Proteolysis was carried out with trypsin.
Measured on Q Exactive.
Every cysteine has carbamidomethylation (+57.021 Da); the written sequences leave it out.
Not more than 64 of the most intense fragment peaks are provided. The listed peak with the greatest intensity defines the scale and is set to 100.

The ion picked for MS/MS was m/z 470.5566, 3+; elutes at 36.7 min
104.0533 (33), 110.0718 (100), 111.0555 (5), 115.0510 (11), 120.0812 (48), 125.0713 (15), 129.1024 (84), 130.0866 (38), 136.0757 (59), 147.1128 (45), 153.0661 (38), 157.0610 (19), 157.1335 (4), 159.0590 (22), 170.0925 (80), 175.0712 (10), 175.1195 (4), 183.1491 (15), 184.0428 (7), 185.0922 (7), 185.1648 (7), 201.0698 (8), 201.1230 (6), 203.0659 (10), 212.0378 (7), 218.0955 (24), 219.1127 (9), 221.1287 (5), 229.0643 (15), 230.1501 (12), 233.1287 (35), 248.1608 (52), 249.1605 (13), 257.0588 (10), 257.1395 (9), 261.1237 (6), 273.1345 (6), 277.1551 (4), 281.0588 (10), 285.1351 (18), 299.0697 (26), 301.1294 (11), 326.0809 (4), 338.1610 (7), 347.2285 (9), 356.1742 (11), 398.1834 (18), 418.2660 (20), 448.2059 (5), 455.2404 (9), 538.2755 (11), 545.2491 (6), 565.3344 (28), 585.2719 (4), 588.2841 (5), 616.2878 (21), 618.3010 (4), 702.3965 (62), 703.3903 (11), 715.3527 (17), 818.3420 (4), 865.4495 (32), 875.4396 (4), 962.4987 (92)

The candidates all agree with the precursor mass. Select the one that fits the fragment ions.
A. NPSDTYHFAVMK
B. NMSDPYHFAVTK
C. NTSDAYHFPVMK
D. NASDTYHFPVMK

B

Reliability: firm, 99%
Peak assignments:
m/z 147.11: y1
m/z 248.16: y2
m/z 347.23: y3
m/z 418.27: y4
m/z 565.33: y5
m/z 702.40: y6
m/z 865.45: y7
m/z 129.10: y1-H2O
m/z 130.09: y1-NH3
m/z 230.15: y2-H2O
m/z 201.12: y4-NH3 2+
m/z 229.06: b2-NH3
m/z 218.10: a2
m/z 175.07: internal SD-CO
m/z 203.07: internal SD
m/z 219.11: internal FA
m/z 233.13: internal PY-CO
m/z 257.14: internal HF-CO
m/z 261.12: internal PY
m/z 273.13: internal YH-CO
m/z 285.14: internal HF
m/z 301.13: internal YH
m/z 356.17: internal HFA
m/z 398.18: internal PYH
m/z 455.24: internal HFAV
m/z 545.25: internal PYHF
m/z 616.29: internal PYHFA
m/z 715.35: internal PYHFAV
m/z 104.05: immonium M
m/z 110.07: immonium H
m/z 120.08: immonium F
m/z 136.08: immonium Y